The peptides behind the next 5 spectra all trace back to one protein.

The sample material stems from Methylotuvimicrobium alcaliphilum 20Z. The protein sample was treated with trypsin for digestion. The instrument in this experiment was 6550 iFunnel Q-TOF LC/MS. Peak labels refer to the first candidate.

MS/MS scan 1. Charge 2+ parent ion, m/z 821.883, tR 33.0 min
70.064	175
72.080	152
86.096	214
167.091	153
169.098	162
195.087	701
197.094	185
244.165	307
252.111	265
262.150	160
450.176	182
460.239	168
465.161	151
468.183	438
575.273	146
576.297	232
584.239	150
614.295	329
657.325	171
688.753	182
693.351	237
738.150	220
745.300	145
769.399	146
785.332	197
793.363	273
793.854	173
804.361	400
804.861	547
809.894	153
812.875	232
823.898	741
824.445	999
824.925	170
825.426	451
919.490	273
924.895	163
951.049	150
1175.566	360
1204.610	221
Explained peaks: b2 (195.087); b5 (468.183); y10 (1175.566); y2 (244.165); y14(2+) (793.363); b3 (252.111); parent-H2O(2+) (812.875); immonium L/I (86.096); b5-H2O (450.176); immonium P (70.064); y4 (460.239); a2 (167.091); y5 (575.273)
Potential peptides:
1) GHGDTPGWFLDDTPK - strong

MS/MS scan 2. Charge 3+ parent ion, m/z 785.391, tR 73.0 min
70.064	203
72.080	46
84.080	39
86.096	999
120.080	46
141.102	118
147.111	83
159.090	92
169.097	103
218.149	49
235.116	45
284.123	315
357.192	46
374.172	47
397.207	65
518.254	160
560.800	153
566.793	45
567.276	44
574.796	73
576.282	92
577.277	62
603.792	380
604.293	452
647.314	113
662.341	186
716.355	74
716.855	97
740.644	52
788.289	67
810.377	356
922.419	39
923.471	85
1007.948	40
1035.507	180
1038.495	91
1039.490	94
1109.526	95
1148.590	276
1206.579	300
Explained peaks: immonium L/I (86.096); y11(2+) 13C (604.293); y11(2+) (603.792); y7 (810.377); int PAD (284.123); y11 (1206.579); b10 (1148.590); immonium P (70.064); b6 (662.341); b9 (1035.507); b9(2+) (518.254); int AP-CO (141.102); y6 (647.314); int AP (169.097); b13(2+) 13C (716.855); y10 (1109.526); y9 13C (1039.490); y5 (576.282); immonium W (159.090); y9 (1038.495); y8 (923.471); y1 (147.111); b13(2+) (716.355); b10(2+) (574.796); int IPAD (397.207); y2 (218.149); int PFE (374.172); b3 (357.192); immonium F (120.080); immonium K-NH3 (84.080)
Potential peptides:
1) IGWPHAPFEIPADIYAGWDAK - very strong

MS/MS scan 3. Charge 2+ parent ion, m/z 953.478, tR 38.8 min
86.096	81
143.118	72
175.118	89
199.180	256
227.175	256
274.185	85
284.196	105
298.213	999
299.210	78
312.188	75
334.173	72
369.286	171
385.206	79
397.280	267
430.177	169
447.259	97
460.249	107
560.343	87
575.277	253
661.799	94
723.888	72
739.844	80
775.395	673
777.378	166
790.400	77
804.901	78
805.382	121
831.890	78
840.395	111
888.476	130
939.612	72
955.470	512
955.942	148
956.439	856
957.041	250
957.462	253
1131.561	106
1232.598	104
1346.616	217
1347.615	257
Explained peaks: b3 (298.213); y7 (775.395); b4 (397.280); y12 13C (1347.615); b2 (227.175); a2 (199.180); y5 (575.277); y12 (1346.616); a4 (369.286); y8 (888.476); y15(2+) (840.395); y4 (460.249); b10 (1131.561); int IAV (284.196); int IAVY (447.259); y1 (175.118); b5 (560.343); y2 (274.185); immonium L/I (86.096); y15-NH3(2+) (831.890); b7 (790.400); int AVY (334.173)
Potential peptides:
1) LIAVYDDNNISIDGEVR - very strong

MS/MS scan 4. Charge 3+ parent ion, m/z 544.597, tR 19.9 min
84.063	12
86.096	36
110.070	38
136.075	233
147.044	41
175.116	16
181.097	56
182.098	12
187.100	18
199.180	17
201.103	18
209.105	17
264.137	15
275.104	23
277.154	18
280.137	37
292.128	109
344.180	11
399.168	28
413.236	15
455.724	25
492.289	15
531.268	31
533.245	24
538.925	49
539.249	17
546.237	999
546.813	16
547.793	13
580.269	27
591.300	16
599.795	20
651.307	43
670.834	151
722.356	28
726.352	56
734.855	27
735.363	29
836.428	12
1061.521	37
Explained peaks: immonium Y (136.075); y12(2+) (670.834); b2 (292.128); y13-NH3(2+) (726.352); parent-NH3(3+) (538.925); y5 (651.307); immonium H (110.070); int AAH (280.137); y9 (1061.521); immonium L/I (86.096); y9(2+) (531.268); y13(2+) 13C (735.363); y6 (722.356); y13(2+) (734.855); y4 (580.269); b8(2+) (455.724); b2-NH3 (275.104); y10(2+) (599.795); y1 (175.116); a2 (264.137)
Potential peptides:
1) YQAAHPELAAEFER - very strong

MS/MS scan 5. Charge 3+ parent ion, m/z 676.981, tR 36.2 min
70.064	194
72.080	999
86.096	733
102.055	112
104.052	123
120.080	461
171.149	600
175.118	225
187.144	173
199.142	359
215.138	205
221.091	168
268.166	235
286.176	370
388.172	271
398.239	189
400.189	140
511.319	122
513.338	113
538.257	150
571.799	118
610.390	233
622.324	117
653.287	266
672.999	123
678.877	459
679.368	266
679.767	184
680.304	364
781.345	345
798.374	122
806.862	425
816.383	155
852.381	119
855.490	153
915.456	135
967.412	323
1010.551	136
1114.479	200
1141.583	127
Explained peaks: immonium V (72.080); a2 (171.149); immonium F (120.080); y14(2+) (806.862); b3 (286.176); b2 (199.142); y6 (781.345); y8 (967.412); y5 (653.287); b3-H2O (268.166); y1 (175.118); y9 (1114.479); immonium P (70.064); b8 (816.383); y4 (538.257); b9 (915.456); immonium M (104.052); b8-H2O (798.374); y7 (852.381); immonium E (102.055)
Potential peptides:
1) VVSMPSTNVFDAQDEAYR - very strong

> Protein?
Transketolase (tkt, G4T0K3).

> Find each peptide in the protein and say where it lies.
LIAVYDDNNISIDGEVR (178-194), GHGDTPGWFLDDTPK (195-209), IGWPHAPFEIPADIYAGWDAK (283-303), YQAAHPELAAEFER (320-333), VVSMPSTNVFDAQDEAYR (587-604).

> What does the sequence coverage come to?
85/670 residues (13%).